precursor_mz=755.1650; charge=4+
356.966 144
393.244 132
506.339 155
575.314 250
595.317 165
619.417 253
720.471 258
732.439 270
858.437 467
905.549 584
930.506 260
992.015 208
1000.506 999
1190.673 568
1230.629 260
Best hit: EQNKIEVIKDQIM[Oxidation]ELGDIGQTIIFVK (prob. 0.90)
PTMs: oxidation on M13 | Chemical formula: C134H225N33O43S | Theoretical neutral mass: 3016.6155 Da | Cleavages seen: 7 of 25 | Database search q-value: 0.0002 | Observed mass: 3016.631 Da
Marked peaks:
393.244 → y3
506.339 → y4
595.317 → b5-H2O
619.417 → y5
720.471 → y6
905.549 → y8
1000.506 → b17^2+
1190.673 → y11

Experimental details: Taxon: Arabidopsis thaliana. Conditions of this sample: material: rosette leaf, StrepTactin affinity eluate. Digestion: trypsin. For these measurements the instrument was Q Exactive.